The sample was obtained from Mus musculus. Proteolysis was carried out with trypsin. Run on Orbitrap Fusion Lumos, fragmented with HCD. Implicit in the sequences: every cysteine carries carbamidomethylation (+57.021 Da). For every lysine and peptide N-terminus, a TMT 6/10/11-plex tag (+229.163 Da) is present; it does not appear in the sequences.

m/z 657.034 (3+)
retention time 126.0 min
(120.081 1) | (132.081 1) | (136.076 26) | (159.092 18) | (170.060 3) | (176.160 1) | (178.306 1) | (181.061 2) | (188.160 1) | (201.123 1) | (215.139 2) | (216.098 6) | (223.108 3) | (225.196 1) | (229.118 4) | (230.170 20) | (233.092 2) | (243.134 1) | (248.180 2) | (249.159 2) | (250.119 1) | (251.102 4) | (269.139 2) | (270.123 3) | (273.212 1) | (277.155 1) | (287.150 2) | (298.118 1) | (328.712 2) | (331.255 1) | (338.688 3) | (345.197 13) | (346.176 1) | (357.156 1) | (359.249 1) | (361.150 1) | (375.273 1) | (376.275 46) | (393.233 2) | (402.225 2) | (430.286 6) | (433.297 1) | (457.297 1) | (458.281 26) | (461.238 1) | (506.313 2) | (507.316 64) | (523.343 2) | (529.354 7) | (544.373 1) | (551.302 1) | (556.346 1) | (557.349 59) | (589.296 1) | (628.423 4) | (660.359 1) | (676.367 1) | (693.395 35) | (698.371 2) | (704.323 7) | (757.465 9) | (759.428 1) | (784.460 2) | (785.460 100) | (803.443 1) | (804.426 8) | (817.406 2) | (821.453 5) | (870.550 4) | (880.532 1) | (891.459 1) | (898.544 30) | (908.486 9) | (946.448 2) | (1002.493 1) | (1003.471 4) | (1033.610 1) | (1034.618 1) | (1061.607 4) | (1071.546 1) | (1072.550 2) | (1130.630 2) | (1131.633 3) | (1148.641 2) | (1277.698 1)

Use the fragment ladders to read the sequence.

Given a precursor m/z of 657.034 and a charge of 3+, the neutral mass equals 1968.080 Da.

Reading the y ions from the C-terminus, with water plus a proton (19.018) as the start:
y1 376.275: +357.257 = K(+229.16)
y2 507.316: +131.041 = M
y3 693.395: +186.079 = W
y4 821.453: +128.058 = Q
y5 908.486: +87.033 = S
y6 1071.546: +163.060 = Y
From: last y ion; to: whole peptide (MH+); difference: 897.54 = unidentified residues

The b ions, taken from the N-terminus, build up from a proton (1.007):
b1 345.197: +344.190 = D with the terminal +229.16
b2 458.281: +113.084 = L/I
b3 557.349: +99.068 = V
b5 785.460: +228.111 = a gap that fits D + L/I, or E + V, or M + P (order open)
b6 898.544: +113.084 = L/I
b7 1061.607: +163.063 = Y
b8 1148.641: +87.034 = S

Result: DLV[228.111 Da]LYSQWMK, incomplete where a mass is shown. Any L could be I.

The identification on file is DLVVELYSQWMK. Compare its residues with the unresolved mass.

VE accounts for the 228.111 gap (calc. 228.111).
Its calculated mass is 1968.080 Da, and the precursor gives 1968.080.

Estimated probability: 99%
Annotated peaks:
376.275	y1
507.316	y2
693.395	y3
821.453	y4
908.486	y5
1071.546	y6
345.197	b1
458.281	b2
557.349	b3
785.460	b5
898.544	b6
1061.607	b7
1148.641	b8
359.249	y1-NH3
676.367	y3-NH3
338.688	y3-NH3(2+)
803.443	y4-H2O
804.426	y4-NH3
891.459	y5-NH3
880.532	b6-H2O
1130.630	b8-H2O
430.286	a2
529.354	a3
757.465	a5
870.550	a6
1033.610	a7
201.123	internal VE-CO
215.139	internal EL-CO
216.098	internal SQ
223.108	internal YS-CO
229.118	internal VE
233.092	internal YS-H2O
243.134	internal EL
249.159	internal LY-CO
251.102	internal YS
277.155	internal LY
136.076	immonium Y
159.092	immonium W
230.170	intact tag
1034.618	a7 isotope
1072.550	y6 isotope